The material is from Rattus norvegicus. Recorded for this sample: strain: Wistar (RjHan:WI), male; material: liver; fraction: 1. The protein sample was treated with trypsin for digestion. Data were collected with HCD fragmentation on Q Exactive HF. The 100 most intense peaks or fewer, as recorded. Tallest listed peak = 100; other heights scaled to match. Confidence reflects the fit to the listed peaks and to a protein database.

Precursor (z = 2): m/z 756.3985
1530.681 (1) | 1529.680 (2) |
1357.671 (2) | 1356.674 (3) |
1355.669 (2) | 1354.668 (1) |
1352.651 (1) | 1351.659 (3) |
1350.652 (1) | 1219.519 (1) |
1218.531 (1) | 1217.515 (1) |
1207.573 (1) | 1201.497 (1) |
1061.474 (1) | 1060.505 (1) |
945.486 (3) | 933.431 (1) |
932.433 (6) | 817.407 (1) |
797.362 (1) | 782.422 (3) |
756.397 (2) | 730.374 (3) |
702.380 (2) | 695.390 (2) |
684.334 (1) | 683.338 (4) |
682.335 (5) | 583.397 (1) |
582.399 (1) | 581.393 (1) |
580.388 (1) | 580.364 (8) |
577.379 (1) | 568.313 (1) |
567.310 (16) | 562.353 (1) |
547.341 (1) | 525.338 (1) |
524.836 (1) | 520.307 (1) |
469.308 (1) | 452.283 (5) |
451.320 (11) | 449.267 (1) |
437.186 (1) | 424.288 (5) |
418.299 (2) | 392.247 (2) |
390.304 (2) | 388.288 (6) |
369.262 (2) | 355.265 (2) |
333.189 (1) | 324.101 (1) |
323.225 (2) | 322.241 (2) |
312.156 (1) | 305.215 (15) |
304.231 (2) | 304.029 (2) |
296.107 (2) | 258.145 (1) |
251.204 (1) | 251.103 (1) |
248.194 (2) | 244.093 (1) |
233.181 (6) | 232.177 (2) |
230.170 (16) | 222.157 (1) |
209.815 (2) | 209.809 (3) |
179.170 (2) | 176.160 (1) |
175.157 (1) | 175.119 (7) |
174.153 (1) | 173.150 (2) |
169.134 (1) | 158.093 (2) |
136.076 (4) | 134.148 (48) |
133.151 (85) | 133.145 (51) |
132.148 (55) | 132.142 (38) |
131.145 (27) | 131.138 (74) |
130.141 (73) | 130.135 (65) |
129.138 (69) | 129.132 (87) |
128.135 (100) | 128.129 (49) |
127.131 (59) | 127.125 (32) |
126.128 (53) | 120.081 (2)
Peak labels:
y1 451.320
y2 580.364
y3 695.390
y4 782.422
y5 945.486
y6 1060.505
b1 452.283
b2 567.310
b3 730.374
b4 817.407
b5 932.433
b6 1061.474
y2-H2O 562.353
a1 424.288
a3 702.380
p²⁺ 756.397
F immonium 120.081
Y immonium 136.076
tag ion 305.215
reporter 126.128
reporter 127.125
reporter 127.131
reporter 128.129
reporter 128.135
reporter 129.132
reporter 129.138
reporter 130.135
reporter 130.141
reporter 131.138
reporter 131.145
reporter 132.142
reporter 132.148
reporter 133.145
reporter 133.151
reporter 134.148
b2 13C 568.313
b5 13C 933.431
Proposed sequence: [+304.2071]-FDYSDEK[+304.2071]
Match probability: 0.99
Alternatives: none found
Modified residues: a TMTpro tag on the N-terminus and a TMTpro tag on K7
Formula: C56[13C]14H104N10[15N]4O22
Theoretical neutral mass: 1510.7801 Da
Mass error: +1.6 ppm
Bonds covered: 6 of 6
Precursor neutral mass: 1510.782 Da